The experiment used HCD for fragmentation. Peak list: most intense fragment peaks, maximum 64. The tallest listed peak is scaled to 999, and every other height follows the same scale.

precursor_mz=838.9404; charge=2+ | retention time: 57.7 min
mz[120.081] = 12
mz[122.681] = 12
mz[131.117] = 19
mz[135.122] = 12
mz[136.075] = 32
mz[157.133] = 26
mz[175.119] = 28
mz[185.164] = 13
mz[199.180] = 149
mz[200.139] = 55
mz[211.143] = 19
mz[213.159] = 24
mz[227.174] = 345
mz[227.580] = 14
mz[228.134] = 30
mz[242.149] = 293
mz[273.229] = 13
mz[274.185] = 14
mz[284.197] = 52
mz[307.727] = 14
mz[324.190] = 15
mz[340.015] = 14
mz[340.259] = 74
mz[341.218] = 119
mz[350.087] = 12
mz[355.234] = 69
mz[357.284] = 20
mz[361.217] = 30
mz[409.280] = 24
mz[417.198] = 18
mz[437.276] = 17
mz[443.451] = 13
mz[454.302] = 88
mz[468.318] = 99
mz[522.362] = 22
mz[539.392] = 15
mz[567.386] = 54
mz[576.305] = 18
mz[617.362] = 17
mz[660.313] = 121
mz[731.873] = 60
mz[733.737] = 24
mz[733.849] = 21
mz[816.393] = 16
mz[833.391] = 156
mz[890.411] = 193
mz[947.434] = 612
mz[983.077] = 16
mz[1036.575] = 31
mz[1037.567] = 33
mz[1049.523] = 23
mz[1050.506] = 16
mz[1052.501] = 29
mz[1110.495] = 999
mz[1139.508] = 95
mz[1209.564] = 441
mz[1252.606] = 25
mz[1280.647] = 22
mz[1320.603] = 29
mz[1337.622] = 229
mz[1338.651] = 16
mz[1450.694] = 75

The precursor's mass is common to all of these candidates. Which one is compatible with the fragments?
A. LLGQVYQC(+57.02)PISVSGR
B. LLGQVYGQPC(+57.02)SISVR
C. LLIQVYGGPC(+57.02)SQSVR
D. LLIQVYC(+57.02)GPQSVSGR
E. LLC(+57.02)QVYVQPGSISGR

C (LLIQVYGGPC(+57.02)SQSVR).

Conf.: very strong, 99%
Interpreted peaks:
175.119  y1
274.185  y2
361.217  y3
576.305  y5
833.391  y7
417.198  y7^2
890.411  y8
947.434  y9
1110.495  y10
1209.564  y11
1337.622  y12
1450.694  y13
227.174  b2
340.259  b3
468.318  b4
567.386  b5
1320.603  y12-17
660.313  y12-18^2
199.180  a2
539.392  a5
200.139  int QV-28
228.134  int QV
242.149  int IQ
341.218  int IQV
355.234  int LIQ
454.302  int LIQV
136.075  Imm-Y